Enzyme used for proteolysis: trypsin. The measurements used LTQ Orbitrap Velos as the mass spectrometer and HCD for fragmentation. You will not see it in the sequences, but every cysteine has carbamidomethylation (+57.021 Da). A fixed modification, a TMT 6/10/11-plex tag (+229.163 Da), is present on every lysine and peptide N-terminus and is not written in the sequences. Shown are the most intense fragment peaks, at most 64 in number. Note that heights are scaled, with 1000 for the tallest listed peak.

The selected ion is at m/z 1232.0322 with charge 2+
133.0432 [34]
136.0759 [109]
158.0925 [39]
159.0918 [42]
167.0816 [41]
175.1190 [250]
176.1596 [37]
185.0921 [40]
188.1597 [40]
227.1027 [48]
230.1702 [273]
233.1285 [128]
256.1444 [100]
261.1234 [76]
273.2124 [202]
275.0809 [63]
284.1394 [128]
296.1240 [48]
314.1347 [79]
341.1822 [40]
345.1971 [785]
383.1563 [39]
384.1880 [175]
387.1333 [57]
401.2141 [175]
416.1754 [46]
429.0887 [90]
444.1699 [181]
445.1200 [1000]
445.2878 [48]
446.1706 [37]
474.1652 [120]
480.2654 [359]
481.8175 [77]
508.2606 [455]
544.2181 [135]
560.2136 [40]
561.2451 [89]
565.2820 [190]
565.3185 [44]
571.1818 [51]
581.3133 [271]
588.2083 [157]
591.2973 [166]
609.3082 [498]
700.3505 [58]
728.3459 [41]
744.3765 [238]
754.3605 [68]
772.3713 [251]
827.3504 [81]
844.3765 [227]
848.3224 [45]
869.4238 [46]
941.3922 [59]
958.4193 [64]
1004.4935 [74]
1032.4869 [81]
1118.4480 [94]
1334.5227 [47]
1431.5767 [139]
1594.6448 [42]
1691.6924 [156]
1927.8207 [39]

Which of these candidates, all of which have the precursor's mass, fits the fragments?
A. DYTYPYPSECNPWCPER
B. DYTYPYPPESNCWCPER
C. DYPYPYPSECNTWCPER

A: DYTYPYPSECNPWCPER.

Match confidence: high
Marked peaks:
- 345.1971: b1
- 609.3082: b3
- 508.2606: b2
- 480.2654: a2
- 230.1702: cleaved tag
- 581.3133: a3
- 772.3713: b4
- 175.1190: y1
- 744.3765: a4
- 844.3765: y6
- 444.1699: internal-PWC
- 401.2141: y3
- 384.1880: y3-NH3
- 591.2973: b3-H2O
- 588.2083: internal-PSECN
- 1691.6924: y13
- 1431.5767: y11
- 544.2181: y4-NH3
- 233.1285: internal-YP-CO
- 284.1394: internal-PW
- 474.1652: internal-PSEC
- 136.0759: imm(Y)
- 256.1444: internal-PW-CO
- 1118.4480: y8
- 561.2451: y4
- 1032.4869: b6
- 827.3504: y6-NH3
- 314.1347: internal-PSE
- 261.1234: internal-YP
- 1004.4935: a6
- 754.3605: b4-H2O
- 958.4193: y7
- 275.0809: internal-CN
- 941.3922: y7-NH3
- 387.1333: internal-CPE
- 296.1240: internal-PSE-H2O
- 227.1027: internal-PE
- 1334.5227: y10
- 869.4238: b5
- 159.0918: imm(W)
- 1594.6448: y12
- 167.0816: internal-PS-H2O
- 185.0921: internal-PS
- 158.0925: y1-NH3
- 133.0432: imm(C(cam))